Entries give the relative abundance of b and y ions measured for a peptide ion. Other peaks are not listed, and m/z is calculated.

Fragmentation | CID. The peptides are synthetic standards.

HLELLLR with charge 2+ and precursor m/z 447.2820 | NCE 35
BEGIN PEAKS
175.119 (int. 4) y1
251.150 (int. 47) b2
288.203 (int. 2) y2
380.193 (int. 4) b3
401.287 (int. 5) y3
493.277 (int. 3) b4
514.371 (int. 15) y4
606.361 (int. 4) b5
643.414 (int. 100) y5
719.445 (int. 5) b6
756.498 (int. 40) y6
END PEAKS

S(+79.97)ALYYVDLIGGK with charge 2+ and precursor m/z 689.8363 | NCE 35
BEGIN PEAKS
239.043 (int. 1) b2
261.156 (int. 11) y3
352.127 (int. 75) b3
374.240 (int. 6) y4
487.324 (int. 15) y5
514.277 (int. 2) y9^2
515.190 (int. 20) b4
570.819 (int. 7) y10^2
602.351 (int. 30) y6
606.337 (int. 1) y11^2
678.253 (int. 13) b5
701.419 (int. 37) y7
777.322 (int. 5) b6
864.483 (int. 88) y8
892.349 (int. 2) b7
1027.546 (int. 100) y9
1118.517 (int. 4) b9
1140.630 (int. 5) y10
END PEAKS

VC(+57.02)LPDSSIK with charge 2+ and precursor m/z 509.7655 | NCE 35
BEGIN PEAKS
260.106 (int. 46) b2
373.190 (int. 34) b3
434.261 (int. 7) y4
460.231 (int. 15) y8^2
549.288 (int. 2) y5
585.270 (int. 3) b5
646.341 (int. 100) y6
759.425 (int. 94) y7
872.418 (int. 3) b8
919.455 (int. 5) y8
END PEAKS